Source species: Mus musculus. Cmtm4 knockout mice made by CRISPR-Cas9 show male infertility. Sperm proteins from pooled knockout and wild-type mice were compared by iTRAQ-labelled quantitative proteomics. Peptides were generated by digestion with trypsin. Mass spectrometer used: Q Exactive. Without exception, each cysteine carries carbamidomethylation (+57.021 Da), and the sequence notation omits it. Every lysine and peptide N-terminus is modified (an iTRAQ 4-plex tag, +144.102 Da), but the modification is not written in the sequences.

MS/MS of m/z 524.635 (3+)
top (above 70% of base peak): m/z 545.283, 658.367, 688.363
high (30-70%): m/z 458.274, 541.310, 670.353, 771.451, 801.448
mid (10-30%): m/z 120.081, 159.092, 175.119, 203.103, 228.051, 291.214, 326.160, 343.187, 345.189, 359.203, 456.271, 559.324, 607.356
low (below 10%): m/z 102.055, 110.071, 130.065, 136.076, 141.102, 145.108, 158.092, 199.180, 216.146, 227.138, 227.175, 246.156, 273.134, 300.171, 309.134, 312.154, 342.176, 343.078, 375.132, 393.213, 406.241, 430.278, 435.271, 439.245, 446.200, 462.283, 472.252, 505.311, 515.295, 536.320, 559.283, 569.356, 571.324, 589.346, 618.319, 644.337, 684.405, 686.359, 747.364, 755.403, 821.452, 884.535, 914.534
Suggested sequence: AEITELILWRPS
Probability correct: 99%
Lower-ranked matches: none in contention
PTMs: only the fixed ones
Chemical formula: C70[13C]3H118N17[15N]O20
Backbone bonds with an ion: 10 of 11
Fragment matches: 102.055 = Imm-E, 145.108 = tag ion, 159.092 = Imm-W, 199.180 = LI-CO internal, 203.103 = y2, 216.146 = b1, 227.175 = LI internal, 300.171 = LW internal, 342.176 = y3-NH3, 343.187 = WR internal, 345.189 = b2, 359.203 = y3, 430.278 = a3, 456.271 = LWR internal, 458.274 = b3, 541.310 = b4-H2O, 545.283 = y4, 559.324 = b4, 569.356 = ILWR internal, 658.367 = y5, 670.353 = b5-H2O, 688.363 = b5, 771.451 = y6, 801.448 = b6, 884.535 = y7, 914.534 = b7